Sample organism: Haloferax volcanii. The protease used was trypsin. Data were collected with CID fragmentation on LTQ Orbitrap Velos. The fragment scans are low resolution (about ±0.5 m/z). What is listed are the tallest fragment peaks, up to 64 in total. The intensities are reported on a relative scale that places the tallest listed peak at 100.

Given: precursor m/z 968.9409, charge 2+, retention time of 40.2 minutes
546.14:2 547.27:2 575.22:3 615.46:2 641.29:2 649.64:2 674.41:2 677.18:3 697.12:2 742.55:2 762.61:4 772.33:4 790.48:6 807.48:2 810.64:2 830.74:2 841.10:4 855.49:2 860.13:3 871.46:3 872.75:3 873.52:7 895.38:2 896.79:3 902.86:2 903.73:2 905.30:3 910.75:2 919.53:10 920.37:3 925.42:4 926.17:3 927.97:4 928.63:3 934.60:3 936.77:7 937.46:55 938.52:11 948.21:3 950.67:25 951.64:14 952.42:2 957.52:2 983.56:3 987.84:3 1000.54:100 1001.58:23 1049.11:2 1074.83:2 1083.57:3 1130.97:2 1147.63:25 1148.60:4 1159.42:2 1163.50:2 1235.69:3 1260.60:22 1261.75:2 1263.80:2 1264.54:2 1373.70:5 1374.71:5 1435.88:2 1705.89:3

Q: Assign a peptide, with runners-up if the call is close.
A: AEM[Oxidation]SEILM[Oxidation]PNDTNNLGR - very high

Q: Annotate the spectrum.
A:
674.41	y6
1000.54	y9
1147.63	y10
1260.60	y11
1373.70	y12
677.18	b6
790.48	b7
937.46	b8
1705.89	b15
983.56	y9-17
919.53	b8-18
920.37	b8-18+i
938.52	b8+i
1001.58	y9+i
1261.75	y11+i
1374.71	y12+i